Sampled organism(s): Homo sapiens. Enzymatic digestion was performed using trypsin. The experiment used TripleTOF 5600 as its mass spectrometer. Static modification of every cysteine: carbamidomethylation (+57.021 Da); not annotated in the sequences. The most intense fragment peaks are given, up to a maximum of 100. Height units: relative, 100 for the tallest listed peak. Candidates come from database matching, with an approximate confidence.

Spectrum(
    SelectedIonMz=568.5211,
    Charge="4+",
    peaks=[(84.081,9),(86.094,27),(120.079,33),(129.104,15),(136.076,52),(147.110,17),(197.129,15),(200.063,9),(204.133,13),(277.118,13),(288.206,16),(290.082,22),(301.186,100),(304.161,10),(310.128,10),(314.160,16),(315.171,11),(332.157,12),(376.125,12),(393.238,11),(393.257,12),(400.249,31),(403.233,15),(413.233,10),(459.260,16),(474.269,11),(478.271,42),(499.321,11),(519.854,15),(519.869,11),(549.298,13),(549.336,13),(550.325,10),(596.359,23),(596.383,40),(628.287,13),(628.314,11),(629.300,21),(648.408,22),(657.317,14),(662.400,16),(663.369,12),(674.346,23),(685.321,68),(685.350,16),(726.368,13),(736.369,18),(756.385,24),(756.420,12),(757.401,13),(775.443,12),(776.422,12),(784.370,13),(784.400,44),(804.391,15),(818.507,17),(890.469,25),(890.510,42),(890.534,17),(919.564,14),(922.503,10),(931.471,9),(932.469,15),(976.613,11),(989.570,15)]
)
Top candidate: VREAGDGVFECEYYPVVPGK (99%)
Theoretical neutral mass: 2270.0678 Da; Precursor mass error: -5.5 ppm; Bonds covered: 10 of 19; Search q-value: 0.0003; Source protein: Filamin-C (FLNC, Q14315); Taxon: Homo sapiens
Marked peaks: y(2) at 204.133 | y(3) at 301.186 | y(4) at 400.249 | y(5) at 499.321 | y(6) at 596.383 | y(8) at 922.503 | b(6) at 628.314 | b(7) at 685.321 | b(8) at 784.400 | b(9) at 931.471 | b(2)-NH3 2+ at 120.079 | int. YPVV at 459.260 | K-NH3 immonium at 84.081 | Y immonium at 136.076